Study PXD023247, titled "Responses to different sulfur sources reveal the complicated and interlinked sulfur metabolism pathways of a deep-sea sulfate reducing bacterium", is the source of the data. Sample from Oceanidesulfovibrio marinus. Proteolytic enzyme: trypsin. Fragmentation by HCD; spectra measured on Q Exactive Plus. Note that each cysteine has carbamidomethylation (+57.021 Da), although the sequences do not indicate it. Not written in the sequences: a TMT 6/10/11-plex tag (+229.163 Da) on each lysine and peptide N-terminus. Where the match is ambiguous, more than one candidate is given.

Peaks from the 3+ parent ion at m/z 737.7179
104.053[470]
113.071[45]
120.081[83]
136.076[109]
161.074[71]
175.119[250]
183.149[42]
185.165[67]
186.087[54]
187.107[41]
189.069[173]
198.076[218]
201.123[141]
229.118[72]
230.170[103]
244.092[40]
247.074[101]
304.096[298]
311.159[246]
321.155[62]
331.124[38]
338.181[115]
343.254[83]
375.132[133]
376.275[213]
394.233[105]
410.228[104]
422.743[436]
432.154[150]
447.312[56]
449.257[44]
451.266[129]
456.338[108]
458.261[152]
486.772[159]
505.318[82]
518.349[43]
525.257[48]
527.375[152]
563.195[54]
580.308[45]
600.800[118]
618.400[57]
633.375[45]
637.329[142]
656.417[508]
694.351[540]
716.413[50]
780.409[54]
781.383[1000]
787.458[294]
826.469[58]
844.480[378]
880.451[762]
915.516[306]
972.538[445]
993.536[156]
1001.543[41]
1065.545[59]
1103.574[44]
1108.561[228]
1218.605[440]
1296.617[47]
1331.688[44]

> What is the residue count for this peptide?
The peptide is 19 residues long.

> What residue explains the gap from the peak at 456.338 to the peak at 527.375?
Taking the difference yields 71.037, in agreement with alanine (A), residue mass 71.037.

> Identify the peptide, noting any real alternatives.
LLAEMGAGMDIVSGGELYR
Confidence: 0.99

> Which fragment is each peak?
y1 175.119 | y2 338.181 | y3 451.266 | y4 580.308 | y5 637.329 | y6 694.351 | y7 781.383 | y8 880.451 | y9 993.536 | y10 1108.561 | y12 1296.617 | b1 343.254 | b2 456.338 | b3 527.375 | b4 656.417 | b5 787.458 | b6 844.480 | b7 915.516 | b8 972.538 | b9 1103.574 | b10 1218.605 | b11 1331.688 | y2-NH3 321.155 | b6-H2O 826.469 | internal MG-CO 161.074 | internal GAG 186.087 | internal VS 187.107 | internal MG 189.069 | internal DI-CO 201.123 | internal DI 229.118 | internal GGE 244.092 | internal MD 247.074 | internal GMD 304.096 | internal SGGE 331.124 | internal AGMD 375.132 | imm M 104.053 | imm Y 136.076 | tag ion 230.170

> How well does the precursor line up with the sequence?
The theoretical m/z is 737.7165, which gives an error of +1.8 ppm.

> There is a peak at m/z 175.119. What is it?
m/z 175.119 is identified as y1, representing the last residue (R), charge 1+.

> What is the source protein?
Diaminopimelate decarboxylase (lysA, A0ABX6NBZ9), residues 70 to 88.

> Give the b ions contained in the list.
b1, b2, b3, b4, b5, b6, b7, b8, b9, b10 and b11.